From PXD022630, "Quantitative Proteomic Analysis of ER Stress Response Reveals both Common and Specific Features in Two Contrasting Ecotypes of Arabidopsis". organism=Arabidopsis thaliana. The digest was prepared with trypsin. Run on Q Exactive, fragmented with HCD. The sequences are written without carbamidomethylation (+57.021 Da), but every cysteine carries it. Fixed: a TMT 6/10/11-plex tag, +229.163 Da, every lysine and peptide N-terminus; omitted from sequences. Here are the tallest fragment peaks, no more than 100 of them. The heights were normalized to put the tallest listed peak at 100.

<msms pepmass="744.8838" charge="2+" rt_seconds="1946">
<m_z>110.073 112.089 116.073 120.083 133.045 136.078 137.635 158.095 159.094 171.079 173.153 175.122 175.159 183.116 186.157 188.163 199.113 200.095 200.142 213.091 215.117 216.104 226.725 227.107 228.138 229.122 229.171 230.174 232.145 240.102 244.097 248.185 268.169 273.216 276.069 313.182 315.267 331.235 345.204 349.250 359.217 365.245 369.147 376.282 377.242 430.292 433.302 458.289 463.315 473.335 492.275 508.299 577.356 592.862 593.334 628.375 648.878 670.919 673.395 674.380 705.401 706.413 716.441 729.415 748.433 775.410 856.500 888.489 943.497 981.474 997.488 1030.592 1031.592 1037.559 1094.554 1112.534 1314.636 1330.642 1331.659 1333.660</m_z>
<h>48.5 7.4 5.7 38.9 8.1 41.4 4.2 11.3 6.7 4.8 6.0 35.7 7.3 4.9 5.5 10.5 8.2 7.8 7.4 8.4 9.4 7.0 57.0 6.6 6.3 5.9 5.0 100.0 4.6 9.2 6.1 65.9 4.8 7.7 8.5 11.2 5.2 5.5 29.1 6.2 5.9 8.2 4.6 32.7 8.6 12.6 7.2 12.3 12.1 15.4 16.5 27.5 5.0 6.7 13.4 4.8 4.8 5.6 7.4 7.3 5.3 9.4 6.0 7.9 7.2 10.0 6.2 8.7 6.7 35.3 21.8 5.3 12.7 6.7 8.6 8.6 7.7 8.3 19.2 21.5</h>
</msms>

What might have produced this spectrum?
  FDTLCDLYGR: very strong, 99%

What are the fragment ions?
mz,ion
112.089,imm R-17
120.083,imm F
133.045,imm C(cam)
136.078,imm Y
158.095,y1-17
175.122,y1
215.117,y2-17
230.174,cleaved tag
232.145,y2
349.250,a1
377.242,b1
492.275,b2
508.299,y4
593.334,b3
706.413,b4
981.474,b6
997.488,y8
1094.554,b7
1112.534,y9
1314.636,b9

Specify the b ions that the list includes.
b1, b2, b3, b4, b6, b7 and b9.

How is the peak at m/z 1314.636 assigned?
You are looking at b9 at m/z 1314.636, which corresponds to the first 9 residues (FDTLCDLYG), charge 1+.

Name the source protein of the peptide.
DEAD-box ATP-dependent RNA helicase 34 (RH34, Q9C8J1), residues 249 to 258; it is shared, with other genes numbering 1.

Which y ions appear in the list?
y1, y2, y4, y8 and y9.